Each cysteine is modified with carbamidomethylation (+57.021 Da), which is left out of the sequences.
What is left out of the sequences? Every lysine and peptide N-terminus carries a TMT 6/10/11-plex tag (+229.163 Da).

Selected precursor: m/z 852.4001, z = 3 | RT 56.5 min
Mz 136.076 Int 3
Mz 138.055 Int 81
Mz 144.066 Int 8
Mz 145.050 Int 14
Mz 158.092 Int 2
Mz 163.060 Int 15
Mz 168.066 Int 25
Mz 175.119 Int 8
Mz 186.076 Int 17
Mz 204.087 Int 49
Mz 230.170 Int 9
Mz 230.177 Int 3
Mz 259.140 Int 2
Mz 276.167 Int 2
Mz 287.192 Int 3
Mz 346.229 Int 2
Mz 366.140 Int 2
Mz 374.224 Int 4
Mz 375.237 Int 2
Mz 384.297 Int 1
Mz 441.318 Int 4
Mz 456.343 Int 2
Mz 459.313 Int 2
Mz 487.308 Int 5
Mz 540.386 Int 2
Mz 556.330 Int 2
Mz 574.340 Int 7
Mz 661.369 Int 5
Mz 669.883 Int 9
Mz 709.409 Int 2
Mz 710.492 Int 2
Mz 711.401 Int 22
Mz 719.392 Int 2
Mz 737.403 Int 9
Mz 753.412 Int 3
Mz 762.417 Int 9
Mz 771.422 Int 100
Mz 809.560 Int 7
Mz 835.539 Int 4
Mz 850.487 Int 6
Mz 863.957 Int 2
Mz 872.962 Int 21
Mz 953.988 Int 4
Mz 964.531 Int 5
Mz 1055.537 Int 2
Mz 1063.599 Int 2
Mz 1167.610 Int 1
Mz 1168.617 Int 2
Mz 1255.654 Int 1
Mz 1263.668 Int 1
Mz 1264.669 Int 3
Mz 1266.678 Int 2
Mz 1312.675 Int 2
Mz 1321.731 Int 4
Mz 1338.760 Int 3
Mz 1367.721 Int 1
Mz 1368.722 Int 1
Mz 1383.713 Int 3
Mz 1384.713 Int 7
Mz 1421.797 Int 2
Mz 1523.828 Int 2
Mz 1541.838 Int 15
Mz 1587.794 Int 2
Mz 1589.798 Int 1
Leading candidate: GSLSYLN[Glycan:HexNAc2Hex5]VTR
Estimated confidence: very likely, 90%
Modifications: an N-glycan of composition HexNAc2Hex5 on N7
Formula: C102[13C]4H176N17[15N]O53
Calculated monoisotopic mass: 2554.1735 Da
From protein: Cathepsin D (CTSD, P07339)
Location: 257-266
Interpreted peaks: 771.422 = Y1++ | 138.055 = ox HexNAc fragment | 204.087 = ox HexNAc | 168.066 = ox HexNAc-2H2O | 872.962 = Y2++ | 186.076 = ox HexNAc-H2O | 1541.838 = Y1 | 737.403 = b5 | 230.170 = tag ion | 669.883 = Y0++ | 175.119 = y1 | 144.066 = ox HexNAc fragment | 574.340 = b4 | 850.487 = b6 | 487.308 = b3 | 964.531 = b7 | 953.988 = Y3++ | 374.224 = b2 | 1338.760 = Y0 | 287.192 = b1 | 136.076 = Y immonium | 366.140 = ox HexHexNAc | 1063.599 = b8 | 709.409 = a5 | 459.313 = a3 | 276.167 = y2 | 719.392 = b5-H2O | 346.229 = a2 | 556.330 = b4-H2O | 158.092 = y1-NH3 | 259.140 = y2-NH3 | 375.237 = y3

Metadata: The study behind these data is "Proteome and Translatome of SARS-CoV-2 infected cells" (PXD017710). Sample from Homo sapiens. Sample details: run type: fraction series; material: cells; fraction: 4. Enzyme: trypsin. The fragmentation method was HCD, and the measurements were made on Q Exactive HF.